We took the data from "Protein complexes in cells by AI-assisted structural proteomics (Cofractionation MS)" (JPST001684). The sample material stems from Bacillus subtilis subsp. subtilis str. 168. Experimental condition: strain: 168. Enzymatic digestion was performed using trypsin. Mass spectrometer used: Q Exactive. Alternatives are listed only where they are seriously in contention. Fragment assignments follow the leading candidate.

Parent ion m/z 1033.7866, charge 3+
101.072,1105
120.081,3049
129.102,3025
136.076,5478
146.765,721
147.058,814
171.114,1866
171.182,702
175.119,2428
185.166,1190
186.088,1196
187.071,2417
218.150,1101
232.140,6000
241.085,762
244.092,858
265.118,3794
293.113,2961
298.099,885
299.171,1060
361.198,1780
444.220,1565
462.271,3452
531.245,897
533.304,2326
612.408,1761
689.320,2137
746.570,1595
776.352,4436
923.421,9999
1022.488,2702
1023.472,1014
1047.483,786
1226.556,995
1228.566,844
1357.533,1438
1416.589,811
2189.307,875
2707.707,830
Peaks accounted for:
175.119  y1
232.140  y2
444.220  y4
689.320  y7
776.352  y8
923.421  y9
1022.488  y10
293.113  b2
265.118  a2
186.088  QG internal
244.092  NE internal
101.072  immonium Q
120.081  immonium F
136.076  immonium Y
Best hit: YEFNNEFRQQMEEQGFVFSGTSPDGR (highly likely)
Modified residues: none
Chemical formula: C135H191N37O46S
Monoisotopic mass: 3098.3465 Da
Error: -2.7 ppm
Share of listed intensity explained: 58%
Protein: CTP synthase (pyrG, P13242)
Location: 463-488